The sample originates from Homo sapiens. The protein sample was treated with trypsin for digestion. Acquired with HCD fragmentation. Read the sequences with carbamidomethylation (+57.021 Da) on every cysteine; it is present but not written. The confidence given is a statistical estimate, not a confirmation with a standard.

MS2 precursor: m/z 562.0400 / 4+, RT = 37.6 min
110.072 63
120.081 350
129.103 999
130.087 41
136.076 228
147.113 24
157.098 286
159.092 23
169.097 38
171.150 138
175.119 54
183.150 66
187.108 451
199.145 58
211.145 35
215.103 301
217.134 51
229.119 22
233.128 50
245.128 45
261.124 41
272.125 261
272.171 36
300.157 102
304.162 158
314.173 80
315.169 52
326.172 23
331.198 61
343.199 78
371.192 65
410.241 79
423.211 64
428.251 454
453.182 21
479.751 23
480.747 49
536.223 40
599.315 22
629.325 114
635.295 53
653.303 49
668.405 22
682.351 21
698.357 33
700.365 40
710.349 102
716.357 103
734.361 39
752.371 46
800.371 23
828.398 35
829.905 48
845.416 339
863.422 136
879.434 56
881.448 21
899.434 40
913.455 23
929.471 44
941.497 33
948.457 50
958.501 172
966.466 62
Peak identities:
H immonium: 110.072
F immonium: 120.081
a2: 129.103
y1-NH3: 130.087
Y immonium: 136.076
y1: 147.113
b2: 157.098
internal VV-CO: 171.150
internal VD-CO: 187.108
internal VV: 199.145
internal VD: 215.103
b3: 272.125
y3-NH3: 314.173
y3: 331.198
a4: 343.199
b4: 371.192
y4-H2O: 410.241
y8-H2O^2: 423.211
y4: 428.251
y9-H2O^2: 479.751
y6: 599.315
y7-H2O: 682.351
y7: 700.365
y16-H2O^2: 829.905
y8-H2O: 845.416
y8: 863.422
y17-H2O^2: 879.434
y9-H2O: 958.501
Possible peptides: {"GVDVVVGGHSNTFLYTGNPPSK": "highly likely"}
Molecular formula: C100H153N27O32 | Calculated monoisotopic mass: 2244.1175 Da | Bond coverage: 9 of 21 | Source protein: 5'-nucleotidase (NT5E, P21589)